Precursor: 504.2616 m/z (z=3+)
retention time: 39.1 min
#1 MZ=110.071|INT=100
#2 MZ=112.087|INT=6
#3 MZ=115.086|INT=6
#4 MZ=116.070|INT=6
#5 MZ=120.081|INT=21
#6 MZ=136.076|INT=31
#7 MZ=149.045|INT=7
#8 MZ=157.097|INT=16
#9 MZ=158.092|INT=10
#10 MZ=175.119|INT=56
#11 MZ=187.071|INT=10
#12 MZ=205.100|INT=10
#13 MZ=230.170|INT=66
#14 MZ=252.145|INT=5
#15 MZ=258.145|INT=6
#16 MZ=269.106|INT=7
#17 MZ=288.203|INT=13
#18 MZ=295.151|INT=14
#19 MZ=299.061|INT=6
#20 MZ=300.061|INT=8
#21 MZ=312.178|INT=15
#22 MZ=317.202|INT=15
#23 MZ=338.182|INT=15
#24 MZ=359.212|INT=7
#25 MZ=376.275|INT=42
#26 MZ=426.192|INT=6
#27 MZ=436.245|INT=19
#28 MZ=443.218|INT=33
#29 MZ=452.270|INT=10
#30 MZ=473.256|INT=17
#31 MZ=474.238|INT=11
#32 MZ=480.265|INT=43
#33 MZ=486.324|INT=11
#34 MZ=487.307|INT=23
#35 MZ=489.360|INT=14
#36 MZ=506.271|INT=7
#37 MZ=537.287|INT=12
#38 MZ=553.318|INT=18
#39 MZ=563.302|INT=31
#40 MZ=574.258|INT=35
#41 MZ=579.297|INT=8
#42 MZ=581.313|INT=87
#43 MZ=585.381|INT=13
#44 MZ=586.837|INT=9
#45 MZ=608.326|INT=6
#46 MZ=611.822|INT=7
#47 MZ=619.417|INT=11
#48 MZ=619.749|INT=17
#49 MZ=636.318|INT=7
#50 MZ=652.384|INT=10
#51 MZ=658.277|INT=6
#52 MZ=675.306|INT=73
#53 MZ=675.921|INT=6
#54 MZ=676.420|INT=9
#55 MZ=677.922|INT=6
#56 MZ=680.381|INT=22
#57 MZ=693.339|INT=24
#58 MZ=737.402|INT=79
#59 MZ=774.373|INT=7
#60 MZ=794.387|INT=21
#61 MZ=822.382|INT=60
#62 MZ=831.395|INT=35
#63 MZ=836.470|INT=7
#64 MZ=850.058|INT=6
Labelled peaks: 110.071 = imm. H, 581.313 = b3, 737.402 = b5, 675.306 = y5, 230.170 = whole tag, 175.119 = y1, 480.265 = b2, 574.258 = y4, 831.395 = y7, 443.218 = y3, 563.302 = b3-H2O, 136.076 = imm. Y, 680.381 = b4, 553.318 = a3, 157.097 = VG internal, 312.178 = y2, 317.202 = b1, 295.151 = y2-NH3, 452.270 = a2, 158.092 = y1-NH3, 652.384 = a4, 774.373 = y6, 269.106 = MH internal, 836.470 = b6, 112.087 = imm. R-NH3, 658.277 = y5-NH3, 426.192 = y3-NH3, 258.145 = TVG internal
Proposed peptide: [TMT6plex]-SYTVGVTMMHR
Est. probability: 0.99
PTMs: a TMT 6/10/11-plex tag on the N-terminus; Elemental formula: C62[13C]4H108N17[15N]O18S2; Theoretical neutral mass: 1509.7635 Da; Precursor mass error: -0.3 ppm; Explained intensity: 64%; Bond coverage: 10 of 10; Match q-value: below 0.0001; From protein: Serpin H1 (Serpinh1, P19324); Species: Mus musculus

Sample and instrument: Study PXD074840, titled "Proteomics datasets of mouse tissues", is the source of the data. Species of origin: Mus musculus. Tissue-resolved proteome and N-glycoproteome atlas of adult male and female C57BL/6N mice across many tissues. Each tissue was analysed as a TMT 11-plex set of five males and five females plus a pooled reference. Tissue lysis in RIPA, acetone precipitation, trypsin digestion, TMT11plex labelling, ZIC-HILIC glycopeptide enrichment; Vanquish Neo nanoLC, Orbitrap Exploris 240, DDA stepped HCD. Experimental condition: strain: C57BL/6N; sex: male and female mixed in TMT set. Enzyme: trypsin. Instrument = Orbitrap Exploris 240; fragmentation = HCD.